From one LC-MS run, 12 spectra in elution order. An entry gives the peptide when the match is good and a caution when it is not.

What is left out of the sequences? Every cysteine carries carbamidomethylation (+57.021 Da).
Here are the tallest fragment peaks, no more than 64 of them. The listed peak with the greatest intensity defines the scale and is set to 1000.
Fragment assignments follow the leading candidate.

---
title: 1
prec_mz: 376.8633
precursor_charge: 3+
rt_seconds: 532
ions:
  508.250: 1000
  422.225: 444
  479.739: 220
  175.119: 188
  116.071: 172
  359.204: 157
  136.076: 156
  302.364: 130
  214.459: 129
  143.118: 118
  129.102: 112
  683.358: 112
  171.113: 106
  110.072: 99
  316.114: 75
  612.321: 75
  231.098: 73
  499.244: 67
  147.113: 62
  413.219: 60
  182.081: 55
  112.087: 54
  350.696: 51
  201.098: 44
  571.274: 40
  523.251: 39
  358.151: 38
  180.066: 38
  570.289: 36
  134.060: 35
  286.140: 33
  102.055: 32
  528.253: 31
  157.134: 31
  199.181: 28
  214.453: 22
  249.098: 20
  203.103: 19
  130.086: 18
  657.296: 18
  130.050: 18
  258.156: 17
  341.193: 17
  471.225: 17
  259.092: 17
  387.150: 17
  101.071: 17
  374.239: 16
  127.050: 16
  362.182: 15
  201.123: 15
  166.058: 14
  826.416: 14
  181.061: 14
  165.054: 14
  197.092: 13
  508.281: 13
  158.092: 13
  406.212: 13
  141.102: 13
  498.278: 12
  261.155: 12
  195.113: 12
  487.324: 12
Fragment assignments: {"175.119": "y1 +R", "359.204": "y3 +PS", "258.156": "y4^2+ +R", "350.696": "y6^2+ +AN", "422.225": "y7^2+ +E(+14.02)", "479.739": "y8^2+ +D", "508.250": "y9^2+ +G", "171.113": "b2 +LG", "286.140": "b3 +D", "158.092": "y1-NH3", "341.193": "y3-H2O", "498.278": "y4-NH3", "612.321": "y5-NH3", "683.358": "y6-NH3", "826.416": "y7-NH3", "413.219": "y7-H2O^2+", "471.225": "y8-NH3^2+", "499.244": "y9-H2O^2+", "143.118": "a2", "231.098": "internal-DE(+14.02)-CO", "259.092": "internal-DE(+14.02)", "316.114": "internal-GDE(+14.02)", "387.150": "internal-GDE(+14.02)A", "112.087": "imm. R-NH3"}
Interpretation: LGDE(+14.02)ANRPSR
Posterior probability: 0.90
Elemental formula: C45H77N17O17 | Bond coverage: 7 of 9

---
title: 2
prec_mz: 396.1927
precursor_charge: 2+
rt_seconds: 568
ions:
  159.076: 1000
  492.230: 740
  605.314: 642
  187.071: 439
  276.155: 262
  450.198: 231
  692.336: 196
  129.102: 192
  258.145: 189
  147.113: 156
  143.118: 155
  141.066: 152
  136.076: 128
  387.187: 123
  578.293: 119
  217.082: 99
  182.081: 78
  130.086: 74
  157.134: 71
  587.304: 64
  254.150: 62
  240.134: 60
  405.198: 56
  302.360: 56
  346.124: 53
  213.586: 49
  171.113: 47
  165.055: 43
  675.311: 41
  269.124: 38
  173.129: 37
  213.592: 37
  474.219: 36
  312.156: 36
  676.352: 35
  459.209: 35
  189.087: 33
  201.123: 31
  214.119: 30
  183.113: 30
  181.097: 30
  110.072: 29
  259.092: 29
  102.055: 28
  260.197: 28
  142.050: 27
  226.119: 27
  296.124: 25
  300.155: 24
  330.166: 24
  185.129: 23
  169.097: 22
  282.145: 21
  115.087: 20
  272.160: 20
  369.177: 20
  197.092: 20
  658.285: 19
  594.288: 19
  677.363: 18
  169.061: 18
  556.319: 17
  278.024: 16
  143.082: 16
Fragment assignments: {"147.113": "y1 +K", "276.155": "y2 +E", "405.198": "y3 +E", "492.230": "y4 +S", "605.314": "y5 +L", "676.352": "y6 +A", "187.071": "b2 +DA", "300.155": "b3 +L", "387.187": "b4 +S", "129.102": "y1-H2O", "130.086": "y1-NH3", "258.145": "y2-H2O", "474.219": "y4-H2O", "587.304": "y5-H2O", "330.166": "y6-NH3^2+", "169.061": "b2-H2O", "282.145": "b3-H2O", "369.177": "b4-H2O", "159.076": "a2", "272.160": "a3", "157.134": "internal-AL-CO", "173.129": "internal-LS-CO", "183.113": "internal-LS-H2O", "185.129": "internal-AL", "189.087": "internal-SE-CO", "201.123": "internal-LS", "217.082": "internal-SE", "259.092": "internal-EE", "346.124": "internal-SEE", "459.209": "internal-LSEE", "102.055": "imm. E"}
Interpretation: DALSEEK
Posterior probability: 0.99
Elemental formula: C32H54N8O15 | Bond coverage: 6 of 6 | Specificity: one end was not made by the enzyme

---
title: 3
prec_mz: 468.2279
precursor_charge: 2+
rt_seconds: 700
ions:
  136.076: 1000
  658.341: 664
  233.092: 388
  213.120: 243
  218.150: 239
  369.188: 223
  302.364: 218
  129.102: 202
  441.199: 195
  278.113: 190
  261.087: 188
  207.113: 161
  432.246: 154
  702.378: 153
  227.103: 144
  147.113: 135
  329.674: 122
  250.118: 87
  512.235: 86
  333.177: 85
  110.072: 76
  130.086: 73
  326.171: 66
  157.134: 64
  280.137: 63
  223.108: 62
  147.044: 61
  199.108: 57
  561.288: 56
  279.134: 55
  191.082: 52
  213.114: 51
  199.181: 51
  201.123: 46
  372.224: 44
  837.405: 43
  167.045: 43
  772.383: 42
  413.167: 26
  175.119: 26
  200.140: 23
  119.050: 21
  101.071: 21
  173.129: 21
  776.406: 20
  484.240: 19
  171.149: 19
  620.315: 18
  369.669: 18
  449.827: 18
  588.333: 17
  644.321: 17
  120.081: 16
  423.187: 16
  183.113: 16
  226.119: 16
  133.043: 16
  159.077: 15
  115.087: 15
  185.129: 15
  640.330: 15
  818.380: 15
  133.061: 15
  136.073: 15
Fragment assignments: {"147.113": "y1 +K", "218.150": "y2 +A", "333.177": "y3 +D", "432.246": "y4 +V", "561.288": "y5 +E", "658.341": "y6 +P", "329.674": "y6^2+", "772.383": "y7 +N", "278.113": "b2 +YN", "129.102": "y1-H2O", "130.086": "y1-NH3", "200.140": "y2-H2O", "201.123": "y2-NH3", "640.330": "y6-H2O", "261.087": "b2-NH3", "250.118": "a2", "199.108": "internal-PE-CO", "227.103": "internal-PE", "326.171": "internal-PEV", "441.199": "internal-PEVD", "512.235": "internal-PEVDA", "136.076": "imm. Y"}
Interpretation: YNPEVDAK
Posterior probability: 0.99
Elemental formula: C41H62N10O15 | Bond coverage: 7 of 7

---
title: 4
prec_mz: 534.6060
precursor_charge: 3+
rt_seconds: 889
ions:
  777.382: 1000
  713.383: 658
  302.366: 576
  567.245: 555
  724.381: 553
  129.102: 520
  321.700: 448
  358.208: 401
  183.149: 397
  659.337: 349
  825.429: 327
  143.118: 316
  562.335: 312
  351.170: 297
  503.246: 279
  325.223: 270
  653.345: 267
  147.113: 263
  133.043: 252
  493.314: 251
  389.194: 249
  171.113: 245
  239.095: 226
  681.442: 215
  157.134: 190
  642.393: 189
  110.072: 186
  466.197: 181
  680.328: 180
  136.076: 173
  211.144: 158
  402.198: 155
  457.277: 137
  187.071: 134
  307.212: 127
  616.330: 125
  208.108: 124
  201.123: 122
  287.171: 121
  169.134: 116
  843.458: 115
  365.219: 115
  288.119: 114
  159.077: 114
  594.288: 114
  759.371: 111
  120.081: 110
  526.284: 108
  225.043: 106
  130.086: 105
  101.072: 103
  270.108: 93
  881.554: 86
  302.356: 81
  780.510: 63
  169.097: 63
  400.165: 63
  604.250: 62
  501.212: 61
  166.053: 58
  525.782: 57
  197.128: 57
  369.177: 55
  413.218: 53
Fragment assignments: {"147.113": "y1 +K", "351.170": "y3 +GM(+15.99)", "466.197": "y4 +N(+0.98)", "567.245": "y5 +T", "680.328": "y6 +I", "777.382": "y7 +P", "389.194": "y7^2+", "325.223": "b3 +KPV", "493.314": "b5 +PA", "653.345": "b6 +C", "724.381": "b7 +A", "825.429": "b8 +T", "413.218": "b8^2+", "129.102": "y1-H2O", "130.086": "y1-NH3", "287.171": "y3-CH4SO", "402.198": "y4-CH4SO", "503.246": "y5-CH4SO", "616.330": "y6-CH4SO", "713.383": "y7-CH4SO", "759.371": "y7-H2O", "307.212": "b3-H2O", "365.219": "internal-PVPA", "400.165": "internal-PACA", "501.212": "internal-PACAT", "133.043": "imm. C(cam)"}
Interpretation: KPVPACATPITN(+0.98)GM(+15.99)K
Posterior probability: 0.99
Elemental formula: C68H116N18O22S2 | Bond coverage: 10 of 14

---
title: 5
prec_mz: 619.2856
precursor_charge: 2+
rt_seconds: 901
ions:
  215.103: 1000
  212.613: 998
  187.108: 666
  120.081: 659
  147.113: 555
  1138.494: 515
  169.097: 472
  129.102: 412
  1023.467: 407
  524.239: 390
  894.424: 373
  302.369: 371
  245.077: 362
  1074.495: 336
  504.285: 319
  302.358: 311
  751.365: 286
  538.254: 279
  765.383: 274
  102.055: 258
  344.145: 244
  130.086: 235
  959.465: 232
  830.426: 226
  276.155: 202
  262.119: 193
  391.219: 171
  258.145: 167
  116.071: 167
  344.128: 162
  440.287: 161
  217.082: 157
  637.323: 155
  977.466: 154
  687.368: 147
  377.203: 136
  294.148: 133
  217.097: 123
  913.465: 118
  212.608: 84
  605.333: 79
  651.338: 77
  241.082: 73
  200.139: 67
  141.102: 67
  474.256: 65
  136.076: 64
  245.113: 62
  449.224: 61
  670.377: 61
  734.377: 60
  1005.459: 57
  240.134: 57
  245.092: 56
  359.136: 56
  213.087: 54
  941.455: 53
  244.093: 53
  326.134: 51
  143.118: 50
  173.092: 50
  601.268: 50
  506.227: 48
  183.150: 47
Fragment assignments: {"147.113": "y1 +K", "276.155": "y2 +E", "377.203": "y3 +T", "524.239": "y4 +M(+15.99)", "637.323": "y5 +I", "751.365": "y6 +N", "894.424": "y7 +E(+14.02)", "1023.467": "y8 +E", "1138.494": "y9 +D", "215.103": "b2 +VD", "344.145": "b3 +E", "129.102": "y1-H2O", "130.086": "y1-NH3", "258.145": "y2-H2O", "506.227": "y4-H2O", "687.368": "y6-CH4SO", "830.426": "y7-CH4SO", "959.465": "y8-CH4SO", "1005.459": "y8-H2O", "1074.495": "y9-CH4SO", "326.134": "b3-H2O", "187.108": "a2", "102.055": "imm. E"}
Interpretation: VDEE(+14.02)NIM(+15.99)TEK
Posterior probability: 0.85
Elemental formula: C50H84N12O22S | Bond coverage: 9 of 9

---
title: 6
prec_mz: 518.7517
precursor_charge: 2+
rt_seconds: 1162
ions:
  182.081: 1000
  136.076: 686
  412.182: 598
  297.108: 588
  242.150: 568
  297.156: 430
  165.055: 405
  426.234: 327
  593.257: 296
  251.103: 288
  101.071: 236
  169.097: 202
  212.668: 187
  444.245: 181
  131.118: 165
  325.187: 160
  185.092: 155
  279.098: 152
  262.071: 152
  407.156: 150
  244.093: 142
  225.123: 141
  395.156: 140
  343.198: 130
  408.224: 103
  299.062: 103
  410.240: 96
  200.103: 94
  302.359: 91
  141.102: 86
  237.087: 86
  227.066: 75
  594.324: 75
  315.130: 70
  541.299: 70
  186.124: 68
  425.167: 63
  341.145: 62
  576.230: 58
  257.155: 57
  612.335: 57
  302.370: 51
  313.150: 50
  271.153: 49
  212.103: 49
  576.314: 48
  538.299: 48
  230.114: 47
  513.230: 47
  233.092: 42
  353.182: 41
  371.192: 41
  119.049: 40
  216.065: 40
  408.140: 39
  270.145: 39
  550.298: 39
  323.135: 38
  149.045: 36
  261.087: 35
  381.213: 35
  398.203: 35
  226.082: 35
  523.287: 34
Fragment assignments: {"182.081": "y1 +Y", "297.108": "y2 +D", "425.167": "y3 +Q", "593.257": "y5 +PA", "242.150": "b2 +LQ", "343.198": "b3 +T", "444.245": "b4 +T", "541.299": "b5 +P", "612.335": "b6 +A", "279.098": "y2-H2O", "407.156": "y3-H2O", "408.140": "y3-NH3", "576.230": "y5-NH3", "225.123": "b2-NH3", "325.187": "b3-H2O", "426.234": "b4-H2O", "523.287": "b5-H2O", "594.324": "b6-H2O", "141.102": "internal-PA-CO", "169.097": "internal-PA", "200.103": "internal-AQ", "212.103": "internal-QT-H2O", "230.114": "internal-QT", "244.093": "internal-QD", "270.145": "internal-TPA", "297.156": "internal-PAQ", "315.130": "internal-AQD", "371.192": "internal-TTPA", "398.203": "internal-TPAQ", "412.182": "internal-PAQD", "101.071": "imm. Q", "136.076": "imm. Y"}
Interpretation: LQTTPAQDY
Posterior probability: 0.99
Elemental formula: C45H69N11O17 | Bond coverage: 7 of 8 | Specificity: one end was not made by the enzyme

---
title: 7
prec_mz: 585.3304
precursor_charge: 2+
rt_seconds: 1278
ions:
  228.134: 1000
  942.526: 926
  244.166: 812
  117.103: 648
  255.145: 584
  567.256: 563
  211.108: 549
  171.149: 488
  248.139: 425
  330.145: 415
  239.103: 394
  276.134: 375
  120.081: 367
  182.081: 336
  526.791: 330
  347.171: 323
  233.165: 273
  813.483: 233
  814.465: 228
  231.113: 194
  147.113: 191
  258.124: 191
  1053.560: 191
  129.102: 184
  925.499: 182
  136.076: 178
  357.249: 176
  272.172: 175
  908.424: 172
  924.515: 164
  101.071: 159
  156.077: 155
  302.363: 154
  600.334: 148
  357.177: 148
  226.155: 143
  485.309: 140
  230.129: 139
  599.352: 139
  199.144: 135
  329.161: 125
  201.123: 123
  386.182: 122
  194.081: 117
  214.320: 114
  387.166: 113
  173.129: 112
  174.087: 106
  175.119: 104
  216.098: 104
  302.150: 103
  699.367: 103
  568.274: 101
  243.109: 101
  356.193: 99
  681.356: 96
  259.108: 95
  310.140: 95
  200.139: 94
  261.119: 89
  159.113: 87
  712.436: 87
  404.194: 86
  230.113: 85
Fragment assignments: {"147.113": "y1 +K", "244.166": "y2 +P", "357.249": "y3 +L", "485.309": "y4 +Q", "599.352": "y5 +N", "712.436": "y6 +L", "813.483": "y7 +T", "942.526": "y8 +Q(+0.98)", "228.134": "b2 +VQ", "357.177": "b3 +Q(+0.98)", "129.102": "y1-H2O", "226.155": "y2-H2O", "924.515": "y8-H2O", "925.499": "y8-NH3", "1053.560": "y9-NH3", "526.791": "y9-H2O^2+", "211.108": "b2-NH3", "200.139": "a2", "356.193": "internal-LNQ", "101.071": "imm. Q"}
Interpretation: VQQ(+0.98)TLNQLPK
Posterior probability: 0.90
Elemental formula: C51H88N14O17 | Bond coverage: 8 of 9

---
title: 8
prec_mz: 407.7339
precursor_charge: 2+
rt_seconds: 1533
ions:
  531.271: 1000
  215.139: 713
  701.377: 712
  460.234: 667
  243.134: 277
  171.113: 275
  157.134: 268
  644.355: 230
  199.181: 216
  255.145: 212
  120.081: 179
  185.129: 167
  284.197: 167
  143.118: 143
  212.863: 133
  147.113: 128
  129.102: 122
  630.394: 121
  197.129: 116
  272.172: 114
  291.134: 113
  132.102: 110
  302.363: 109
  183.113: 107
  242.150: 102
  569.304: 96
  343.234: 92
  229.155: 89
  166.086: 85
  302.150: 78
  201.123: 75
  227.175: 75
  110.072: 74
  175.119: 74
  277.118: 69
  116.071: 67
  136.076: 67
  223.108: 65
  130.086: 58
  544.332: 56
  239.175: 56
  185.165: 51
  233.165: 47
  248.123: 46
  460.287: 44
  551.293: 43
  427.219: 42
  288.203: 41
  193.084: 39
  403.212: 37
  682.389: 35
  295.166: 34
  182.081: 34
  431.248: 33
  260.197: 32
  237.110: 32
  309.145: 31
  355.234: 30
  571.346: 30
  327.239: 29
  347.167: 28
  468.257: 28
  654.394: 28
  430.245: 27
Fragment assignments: {"175.119": "y1 +R", "272.172": "y2 +P", "403.212": "y3 +M", "460.234": "y4 +G", "531.271": "y5 +A", "644.355": "y6 +L", "701.377": "y7 +G", "171.113": "b2 +LG", "284.197": "b3 +L", "355.234": "b4 +A", "255.145": "y2-NH3", "143.118": "a2", "327.239": "a4", "157.134": "internal-LA-CO", "185.129": "internal-LA", "242.150": "internal-GLA"}
Interpretation: LGLAGMPR
Posterior probability: 0.99
Elemental formula: C35H63N11O9S | Bond coverage: 7 of 7 | Specificity: one end was not made by the enzyme

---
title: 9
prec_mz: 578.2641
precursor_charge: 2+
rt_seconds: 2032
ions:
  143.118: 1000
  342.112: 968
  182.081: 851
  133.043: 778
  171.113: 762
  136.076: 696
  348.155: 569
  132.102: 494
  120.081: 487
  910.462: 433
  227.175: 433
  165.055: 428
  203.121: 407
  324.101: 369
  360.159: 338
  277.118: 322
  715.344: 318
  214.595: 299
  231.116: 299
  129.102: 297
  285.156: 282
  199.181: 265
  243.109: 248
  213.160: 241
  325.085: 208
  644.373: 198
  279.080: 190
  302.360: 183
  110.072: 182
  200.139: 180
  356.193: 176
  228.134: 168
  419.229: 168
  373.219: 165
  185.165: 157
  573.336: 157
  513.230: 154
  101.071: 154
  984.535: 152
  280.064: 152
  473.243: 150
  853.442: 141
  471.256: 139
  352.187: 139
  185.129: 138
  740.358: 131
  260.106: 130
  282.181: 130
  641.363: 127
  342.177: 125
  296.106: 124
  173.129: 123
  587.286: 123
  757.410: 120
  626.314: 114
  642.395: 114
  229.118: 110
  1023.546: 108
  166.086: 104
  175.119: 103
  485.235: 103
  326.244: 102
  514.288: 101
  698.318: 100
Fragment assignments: {"182.081": "y1 +Y", "342.112": "y2 +C", "231.116": "b2 +MV", "360.159": "b3 +E", "473.243": "b4 +L", "587.286": "b5 +N", "715.344": "b6 +Q", "324.101": "y2-H2O", "698.318": "b6-NH3", "203.121": "a2", "342.177": "internal-NQV", "356.193": "internal-LNQ", "485.235": "internal-ELNQ", "101.071": "imm. Q", "133.043": "imm. C(cam)", "136.076": "imm. Y"}
Interpretation: MVELNQVCY
Posterior probability: 0.99
Elemental formula: C49H78N12O16S2 | Bond coverage: 7 of 8 | Specificity: one end was not made by the enzyme

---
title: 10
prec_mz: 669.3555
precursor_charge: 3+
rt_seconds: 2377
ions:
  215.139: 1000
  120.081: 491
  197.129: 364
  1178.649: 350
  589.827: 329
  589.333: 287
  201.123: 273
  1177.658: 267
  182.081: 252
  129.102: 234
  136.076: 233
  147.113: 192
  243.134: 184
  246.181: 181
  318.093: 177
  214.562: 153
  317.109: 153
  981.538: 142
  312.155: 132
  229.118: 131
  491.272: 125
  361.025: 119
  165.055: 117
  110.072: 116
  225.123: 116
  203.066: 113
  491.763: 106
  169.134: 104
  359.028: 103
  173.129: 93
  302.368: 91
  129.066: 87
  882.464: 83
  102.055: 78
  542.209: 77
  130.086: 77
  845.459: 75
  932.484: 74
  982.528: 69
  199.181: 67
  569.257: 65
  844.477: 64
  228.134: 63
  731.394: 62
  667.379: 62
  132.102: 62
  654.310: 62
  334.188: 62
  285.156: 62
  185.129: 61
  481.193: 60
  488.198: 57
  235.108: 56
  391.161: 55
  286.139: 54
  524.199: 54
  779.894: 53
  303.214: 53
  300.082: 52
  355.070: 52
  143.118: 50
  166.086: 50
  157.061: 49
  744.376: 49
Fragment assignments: {"147.113": "y1 +K", "246.181": "y2 +V", "731.394": "y6", "844.477": "y7 +L", "981.538": "y8 +H", "491.272": "y8^2+", "1177.658": "y10 +PV", "589.333": "y10^2+", "667.379": "y12^2+ +GV", "882.464": "y16^2+", "243.134": "b2 +EI", "129.102": "y1-H2O", "130.086": "y1-NH3", "225.123": "b2-H2O", "312.155": "b3-H2O", "542.209": "b5-H2O", "102.055": "a1", "215.139": "a2", "286.139": "internal-N(+0.98)LG", "300.082": "internal-SDN(+0.98)-H2O", "318.093": "internal-SDN(+0.98)", "334.188": "internal-PVH", "110.072": "imm. H"}
Interpretation: EISDN(+0.98)LGVPVHLNIEEVK
Posterior probability: 0.85
Elemental formula: C88H144N22O31 | Bond coverage: 8 of 17

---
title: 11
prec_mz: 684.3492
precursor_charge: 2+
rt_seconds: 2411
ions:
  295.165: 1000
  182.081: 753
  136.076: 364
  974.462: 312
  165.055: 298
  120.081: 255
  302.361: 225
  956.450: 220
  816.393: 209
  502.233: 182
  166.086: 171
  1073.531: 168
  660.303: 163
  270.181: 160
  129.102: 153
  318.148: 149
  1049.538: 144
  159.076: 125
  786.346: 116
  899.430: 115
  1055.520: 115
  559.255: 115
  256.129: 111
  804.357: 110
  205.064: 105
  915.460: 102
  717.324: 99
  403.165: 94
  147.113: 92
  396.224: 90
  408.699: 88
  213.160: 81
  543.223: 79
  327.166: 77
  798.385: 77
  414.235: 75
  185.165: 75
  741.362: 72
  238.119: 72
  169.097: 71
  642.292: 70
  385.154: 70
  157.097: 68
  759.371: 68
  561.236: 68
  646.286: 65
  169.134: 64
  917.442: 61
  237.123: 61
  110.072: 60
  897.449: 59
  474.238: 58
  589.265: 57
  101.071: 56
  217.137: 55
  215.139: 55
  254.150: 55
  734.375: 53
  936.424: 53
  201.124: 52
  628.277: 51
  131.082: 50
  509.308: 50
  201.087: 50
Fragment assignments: {"147.113": "y1 +K", "734.375": "y6", "205.064": "b2 +M(+15.99)G", "318.148": "b3 +I", "129.102": "y1-H2O", "254.150": "b3-CH4SO"}
Interpretation: M(+15.99)GISNIEDMLVK selected as M+2
Posterior probability: 0.40

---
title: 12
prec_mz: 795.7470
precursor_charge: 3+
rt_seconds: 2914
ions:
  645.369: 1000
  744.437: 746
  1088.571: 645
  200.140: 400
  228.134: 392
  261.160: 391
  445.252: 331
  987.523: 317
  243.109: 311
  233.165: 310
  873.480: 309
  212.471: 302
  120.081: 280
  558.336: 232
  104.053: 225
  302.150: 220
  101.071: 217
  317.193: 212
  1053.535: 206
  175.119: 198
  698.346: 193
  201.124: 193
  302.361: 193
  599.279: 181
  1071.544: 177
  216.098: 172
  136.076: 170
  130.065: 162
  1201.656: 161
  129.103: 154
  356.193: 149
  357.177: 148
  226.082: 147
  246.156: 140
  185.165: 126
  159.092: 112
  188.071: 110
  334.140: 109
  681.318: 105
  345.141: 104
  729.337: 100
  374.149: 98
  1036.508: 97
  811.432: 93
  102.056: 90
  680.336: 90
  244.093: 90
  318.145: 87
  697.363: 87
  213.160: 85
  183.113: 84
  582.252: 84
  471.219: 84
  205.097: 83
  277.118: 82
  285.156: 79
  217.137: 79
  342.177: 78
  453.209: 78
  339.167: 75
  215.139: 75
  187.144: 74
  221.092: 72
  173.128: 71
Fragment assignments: {"175.119": "y1 +R", "246.156": "y2 +A", "317.193": "y3 +A", "445.252": "y4 +Q", "558.336": "y5 +I", "645.369": "y6 +S", "744.437": "y7 +V", "873.480": "y8 +E", "987.523": "y9 +N", "1088.571": "y10 +T", "1201.656": "y11 +I", "228.134": "b2 +NL", "357.177": "b3 +Q(+0.98)", "471.219": "b4 +N", "599.279": "b5 +Q", "698.346": "b6 +V", "811.432": "b7 +L", "1053.535": "b9 +NQ", "1071.544": "y10-NH3", "339.167": "b3-H2O", "453.209": "b4-H2O", "582.252": "b5-NH3", "680.336": "b6-H2O", "681.318": "b6-NH3", "1036.508": "b9-NH3", "200.140": "a2", "173.128": "internal-SI-CO", "183.113": "internal-SI-H2O", "185.165": "internal-VL-CO", "187.144": "internal-IT-CO", "201.124": "internal-SI", "213.160": "internal-VL", "215.139": "internal-IT", "216.098": "internal-TN", "243.109": "internal-NQ", "244.093": "internal-Q(+0.98)N", "342.177": "internal-NQV", "345.141": "internal-TNE", "356.193": "internal-LNQ", "374.149": "internal-NQM", "101.071": "imm. Q", "102.056": "imm. E", "104.053": "imm. M"}
Interpretation: NLQ(+0.98)NQVLNQMITNEVSIQAAR
Posterior probability: 0.65
Other possibilities: NLQN(+0.98)QVLNQMITNEVSIQAAR (prob. 0.25); NLQNQ(+0.98)VLNQMITNEVSIQAAR (prob. 0.10)

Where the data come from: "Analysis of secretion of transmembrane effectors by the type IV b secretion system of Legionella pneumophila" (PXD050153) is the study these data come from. Source organism: Legionella pneumophila. Proteins were subjected to digestion with trypsin. The mass spectrometer used was Q Exactive, with HCD as the fragmentation method.